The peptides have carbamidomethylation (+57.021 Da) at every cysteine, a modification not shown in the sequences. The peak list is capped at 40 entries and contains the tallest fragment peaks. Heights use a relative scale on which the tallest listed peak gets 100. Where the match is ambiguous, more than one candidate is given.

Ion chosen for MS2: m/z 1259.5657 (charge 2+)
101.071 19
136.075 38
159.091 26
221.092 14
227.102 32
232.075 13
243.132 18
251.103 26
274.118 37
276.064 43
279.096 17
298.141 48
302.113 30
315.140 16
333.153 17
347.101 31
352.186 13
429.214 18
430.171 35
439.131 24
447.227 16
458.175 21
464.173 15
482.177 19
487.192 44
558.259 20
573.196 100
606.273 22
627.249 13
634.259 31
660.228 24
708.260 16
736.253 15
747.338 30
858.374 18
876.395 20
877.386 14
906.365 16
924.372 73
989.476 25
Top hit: DWQGFLELYLQNSPEACDYGL (prob. 99%)
Molecular formula: C114H160N26O37S
Share of listed intensity explained: 78%
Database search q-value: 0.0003
Observed mass: 2517.117 Da
Explained peaks: 352.186 (y3), 627.249 (y5), 924.372 (y8), 302.113 (b2), 430.171 (b3), 487.192 (b4), 634.259 (b5), 747.338 (b6), 876.395 (b7), 989.476 (b8), 906.365 (y8-H2O), 858.374 (b7-H2O), 274.118 (a2), 221.092 (YG internal), 227.102 (PE internal), 232.075 (AC internal), 243.132 (LE internal), 251.103 (DY-CO internal), 276.064 (CD internal), 279.096 (DY internal), 298.141 (PEA internal), 333.153 (QGF internal), 347.101 (ACD internal), 573.196 (PEACD internal), 101.071 (imm. Q), 136.075 (imm. Y), 159.091 (imm. W)

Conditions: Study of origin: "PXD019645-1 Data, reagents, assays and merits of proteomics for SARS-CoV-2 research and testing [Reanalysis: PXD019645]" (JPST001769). For digestion, trypsin was used. Run on Orbitrap Fusion Lumos.